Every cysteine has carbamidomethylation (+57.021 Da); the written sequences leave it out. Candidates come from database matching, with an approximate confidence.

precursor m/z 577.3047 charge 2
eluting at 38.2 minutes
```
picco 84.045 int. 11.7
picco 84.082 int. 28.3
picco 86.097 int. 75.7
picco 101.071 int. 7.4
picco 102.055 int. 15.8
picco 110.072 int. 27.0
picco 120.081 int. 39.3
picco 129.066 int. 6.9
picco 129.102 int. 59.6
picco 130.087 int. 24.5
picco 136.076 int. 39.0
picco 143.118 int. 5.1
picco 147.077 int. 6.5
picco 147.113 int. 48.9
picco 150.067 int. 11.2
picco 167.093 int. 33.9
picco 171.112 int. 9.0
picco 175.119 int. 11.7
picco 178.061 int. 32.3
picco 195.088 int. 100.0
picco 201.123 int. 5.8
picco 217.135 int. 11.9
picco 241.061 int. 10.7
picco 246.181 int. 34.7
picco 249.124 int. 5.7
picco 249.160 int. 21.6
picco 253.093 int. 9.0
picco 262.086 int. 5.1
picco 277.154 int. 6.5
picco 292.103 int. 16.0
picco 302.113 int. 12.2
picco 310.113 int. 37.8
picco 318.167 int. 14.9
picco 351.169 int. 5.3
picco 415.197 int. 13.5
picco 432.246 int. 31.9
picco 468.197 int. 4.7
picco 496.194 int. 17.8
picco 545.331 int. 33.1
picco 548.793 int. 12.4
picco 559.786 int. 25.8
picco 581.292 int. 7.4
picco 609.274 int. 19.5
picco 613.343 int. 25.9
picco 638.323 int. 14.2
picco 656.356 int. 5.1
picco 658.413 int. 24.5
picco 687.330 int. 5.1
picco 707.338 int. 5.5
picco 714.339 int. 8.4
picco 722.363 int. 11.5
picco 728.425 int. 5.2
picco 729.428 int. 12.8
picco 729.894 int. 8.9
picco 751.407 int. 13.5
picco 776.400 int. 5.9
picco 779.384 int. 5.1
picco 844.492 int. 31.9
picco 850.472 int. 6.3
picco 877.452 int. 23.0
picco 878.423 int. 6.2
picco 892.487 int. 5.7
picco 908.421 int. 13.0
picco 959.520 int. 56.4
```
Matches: {"GHDWIIGEVK": 0.99}
PTMs: none | Chemical formula: C53H80N14O15 | Calculated mass: 1152.5928 Da | Precursor error: +1.8 ppm | Matched intensity: 66% | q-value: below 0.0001 | From protein: NADH dehydrogenase [ubiquinone] flavoprotein 1, mitochondrial (SMACR_07117, A0A8S8ZWM4) | Organism: Sordaria macrospora | Observed mass: 1152.595 Da
Identified fragments: b2 at 195.09; imm(L/I) at 86.10; y1-H2O at 129.10; y8 at 959.52; y1 at 147.11; b3 at 310.11; y2 at 246.18; a2 at 167.09; y5 at 545.33; y4 at 432.25; y7 at 844.49; imm(K-NH3) at 84.08; imm(H) at 110.07; y6 at 658.41; y1-NH3 at 130.09; b5 at 609.27; b4 at 496.19; b3-H2O at 292.10; imm(E) at 102.06; internal-DWI at 415.20; b8 at 908.42; y9(2+) at 548.79; internal-DW at 302.11; imm(E-H2O) at 84.05; b6 at 722.36; internal-HD at 253.09; internal-IG at 171.11; b7 at 779.38; internal-IG-CO at 143.12; a4 at 468.20

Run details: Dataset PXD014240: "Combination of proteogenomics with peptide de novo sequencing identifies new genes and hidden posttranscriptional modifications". Species: Sordaria macrospora. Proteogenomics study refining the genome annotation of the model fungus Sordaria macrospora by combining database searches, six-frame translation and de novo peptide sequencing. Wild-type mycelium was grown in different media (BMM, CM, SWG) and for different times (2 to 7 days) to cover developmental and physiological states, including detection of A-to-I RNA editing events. Conditions of this sample: strain: R19027 (wild type); genotype: wild type; genome: PRJNA391581; material: mycelium; time: 7 days; medium: BMM liquid medium; method: trypsin digestion, pH 8. The digest was prepared with trypsin.